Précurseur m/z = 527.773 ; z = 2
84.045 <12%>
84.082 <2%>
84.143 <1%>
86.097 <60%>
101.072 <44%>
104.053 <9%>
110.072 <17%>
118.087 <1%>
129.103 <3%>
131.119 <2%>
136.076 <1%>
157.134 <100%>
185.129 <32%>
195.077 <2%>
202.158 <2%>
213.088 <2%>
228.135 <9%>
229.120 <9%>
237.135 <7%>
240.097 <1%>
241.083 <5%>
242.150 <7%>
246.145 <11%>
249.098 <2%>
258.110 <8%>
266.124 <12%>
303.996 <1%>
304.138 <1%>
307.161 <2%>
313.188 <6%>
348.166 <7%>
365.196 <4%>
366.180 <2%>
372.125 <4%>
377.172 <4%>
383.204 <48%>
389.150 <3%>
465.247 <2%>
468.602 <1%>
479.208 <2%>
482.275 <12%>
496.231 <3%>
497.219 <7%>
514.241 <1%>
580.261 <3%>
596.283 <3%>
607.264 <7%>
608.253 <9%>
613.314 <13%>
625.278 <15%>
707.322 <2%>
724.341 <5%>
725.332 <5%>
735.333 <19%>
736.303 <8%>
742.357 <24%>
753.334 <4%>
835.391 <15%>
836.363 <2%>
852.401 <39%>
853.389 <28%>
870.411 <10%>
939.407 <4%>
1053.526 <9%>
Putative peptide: ALQEMVHQV
Confidence: 0.99
Share of listed intensity explained: 80% | Backbone bonds with an ion: 7 of 8 | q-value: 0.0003 | Protein: Enhancer of filamentation 1 (NEDD9, Q14511) | Residues: 806-814 | Species: Homo sapiens | Order taken from the database: A1-L2
Fragment annotation: 157.134 a2, 86.097 imm(L/I), 383.204 y3, 101.072 imm(Q), 852.401 y7-H2O, 185.129 b2, 853.389 y7-NH3, 742.357 y6, 110.072 imm(H), 613.314 y5, 84.045 imm(E-H2O), 266.124 internal HQ, 482.275 y4, 246.145 y2, 870.411 y7, 228.135 y2-H2O, 104.053 imm(M), 229.120 y2-NH3, 258.110 internal QE, 242.150 internal LQ, 497.219 internal EMVH, 237.135 internal VH, 313.188 b3, 724.341 y6-H2O, 725.332 y6-NH3, 365.196 y3-H2O, 596.283 y5-NH3, 389.150 internal QEM, 496.231 internal MVHQ, 465.247 y4-NH3, 307.161 y5(2+), 366.180 y3-NH3, 118.087 y1, 240.097 internal QE-H2O

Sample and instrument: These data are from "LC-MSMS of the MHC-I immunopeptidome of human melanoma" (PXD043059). Biological source: Homo sapiens. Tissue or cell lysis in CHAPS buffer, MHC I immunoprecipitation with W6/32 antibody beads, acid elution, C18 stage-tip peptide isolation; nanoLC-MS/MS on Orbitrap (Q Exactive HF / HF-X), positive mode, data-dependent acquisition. Sample conditions: extract: MHC class I immunoprecipitated peptides. A protease was not used on the sample before the peptides were measured.